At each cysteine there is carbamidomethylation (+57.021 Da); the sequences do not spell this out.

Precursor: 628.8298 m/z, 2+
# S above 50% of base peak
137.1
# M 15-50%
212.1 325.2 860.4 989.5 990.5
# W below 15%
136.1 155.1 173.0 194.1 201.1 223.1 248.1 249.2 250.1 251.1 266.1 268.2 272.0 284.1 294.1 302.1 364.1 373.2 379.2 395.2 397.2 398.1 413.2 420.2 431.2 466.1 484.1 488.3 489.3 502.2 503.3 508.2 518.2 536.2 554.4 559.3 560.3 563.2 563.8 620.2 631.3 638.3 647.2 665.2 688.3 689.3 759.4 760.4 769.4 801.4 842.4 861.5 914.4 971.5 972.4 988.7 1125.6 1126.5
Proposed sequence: MK[+8.0142]ETAEAYLGK[+8.0142]
Reliability: 99%
Alternatives: none in contention
Modifications: a heavy SILAC label on K2 and a heavy SILAC label on K11; Chemical formula: C42[13C]12H89N9[15N]4O18S; Calculated monoisotopic mass: 1255.6453 Da; Explained intensity: 74%; Species: Homo sapiens; Neutral mass: 1255.645 Da; Residues the ladder does not order: none
Identified fragments: Y immonium at 136.1; y1-H2O at 137.1; y1 at 155.1; y2-H2O at 194.1; y2 at 212.1; b2-H2O at 250.1; b2 at 268.2; y3 at 325.2; b3-H2O at 379.2; b3 at 397.2; b3 iso1 at 398.1; y4 at 488.3; y4 iso1 at 489.3; y5 at 559.3; y5 iso1 at 560.3; y6 at 688.3; y6 iso1 at 689.3; y7 at 759.4; y7 iso1 at 760.4; b7 at 769.4; y8-H2O at 842.4; y8 at 860.4; y8 iso1 at 861.5; b8-H2O at 914.4; y9-H2O at 971.5; y9 at 989.5; y9 iso1 at 990.5; y10 at 1125.6; y10 iso1 at 1126.5

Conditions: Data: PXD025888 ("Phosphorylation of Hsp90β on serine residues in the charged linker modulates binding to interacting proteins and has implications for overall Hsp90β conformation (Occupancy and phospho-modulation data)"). Biological source: Homo sapiens. Instrument of acquisition: Orbitrap Fusion. The fragment scans are low resolution (about ±0.5 m/z).